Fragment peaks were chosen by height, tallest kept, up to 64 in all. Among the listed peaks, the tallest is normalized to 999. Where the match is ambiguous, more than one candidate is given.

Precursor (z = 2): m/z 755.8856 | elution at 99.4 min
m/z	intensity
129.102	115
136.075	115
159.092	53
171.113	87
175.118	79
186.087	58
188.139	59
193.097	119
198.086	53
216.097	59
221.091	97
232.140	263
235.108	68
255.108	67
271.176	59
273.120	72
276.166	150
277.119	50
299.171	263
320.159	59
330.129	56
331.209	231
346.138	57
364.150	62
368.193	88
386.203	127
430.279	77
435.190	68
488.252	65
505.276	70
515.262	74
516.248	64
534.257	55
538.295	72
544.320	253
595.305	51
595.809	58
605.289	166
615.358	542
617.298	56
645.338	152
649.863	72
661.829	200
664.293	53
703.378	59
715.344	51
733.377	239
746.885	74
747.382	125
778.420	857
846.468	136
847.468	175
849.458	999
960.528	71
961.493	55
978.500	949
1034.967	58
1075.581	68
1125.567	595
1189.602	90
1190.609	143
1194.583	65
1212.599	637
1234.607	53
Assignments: 849.458 y8, 978.500 y9, 778.420 y7, 1212.599 y11, 1125.567 y10, 615.358 y6, 299.171 b3, 232.140 y2, 544.320 y5, 331.209 y3, 661.829 y12-H2O(2+), 386.203 b4, 747.382 p-H2O(2+) isotope, 136.075 Y immonium, 368.193 b4-H2O, 171.113 b2, 175.118 y1, 430.279 y4, 515.262 b5-H2O, 746.885 p-H2O(2+), 273.120 internal GQS, 235.108 internal SF, 255.108 internal GQS-H2O, 1194.583 y11-H2O, 516.248 b5-NH3, 364.150 internal SFE, 216.097 internal QS, 271.176 a3, 186.087 internal GQ, 346.138 internal SFE-H2O, 198.086 internal QS-H2O, 715.344 b7-H2O, 277.119 internal FE
Matches: {"LGQSFEAYANVVGR": "99%"}
Modifications: none
Calculated mass: 1509.7576 Da
Precursor error: -0.6 ppm
From protein: aspartate ammonia-lyase (CLOSTASPAR_00329, C0CTN1)
Position in protein: 183-196
Species: [Clostridium] asparagiforme
Looks chimeric with: GYVDDIIKAEETR, charge 2, m/z 754.88; its peaks: 221.091 b2, 276.166 y2, 320.159 b3, 435.190 b4, 605.289 y5, 846.468 y7, 1189.602 y10

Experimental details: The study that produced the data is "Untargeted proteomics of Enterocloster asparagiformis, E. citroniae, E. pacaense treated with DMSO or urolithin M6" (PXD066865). Anaerobic cultures treated 4 h with 50 µM urolithin M6 or DMSO; cells pelleted, PBS-washed, sonicated in Tris/NaCl lysis buffer with protease inhibitors; soluble proteins analysed by untargeted LC-MS/MS on an Orbitrap Fusion. Experimental condition: material: cell lysate; treatment: vehicle (DMSO); time: 4 h. Digestion enzyme: trypsin. Acquisition was done on Orbitrap Fusion.